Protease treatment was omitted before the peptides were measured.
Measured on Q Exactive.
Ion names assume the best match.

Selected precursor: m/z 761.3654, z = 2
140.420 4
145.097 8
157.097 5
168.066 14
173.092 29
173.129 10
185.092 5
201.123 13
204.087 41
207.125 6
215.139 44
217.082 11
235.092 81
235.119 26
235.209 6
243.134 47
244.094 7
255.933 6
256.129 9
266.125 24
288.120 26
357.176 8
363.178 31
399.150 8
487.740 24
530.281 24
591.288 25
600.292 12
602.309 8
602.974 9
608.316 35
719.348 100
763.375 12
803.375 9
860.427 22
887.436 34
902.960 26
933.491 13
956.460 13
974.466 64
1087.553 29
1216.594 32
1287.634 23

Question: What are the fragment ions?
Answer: y2 +TD (235.092), y8 (803.375), b2 +LE (243.134), b3 +N (357.176), b5 +PH (591.288), b6 +Q (719.348), b8 +PA (887.436), b9 +S (974.466), b9++ (487.740), b10 +L (1087.553), b11 +E (1216.594), b12 +A (1287.634), y2-H2O (217.082), y3-H2O (288.120), b9-H2O (956.460), b11-NH3++ (600.292), a2 (215.139), int AT-CO (145.097), int AT (173.092), int SL-CO (173.129), int SL (201.123), int PH-CO (207.125), int PH (235.119), int EN (244.094), int PAS (256.129), int HQ (266.125), int PHQ (363.178)

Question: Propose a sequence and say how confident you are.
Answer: LENPHQPASLEATD (0.99)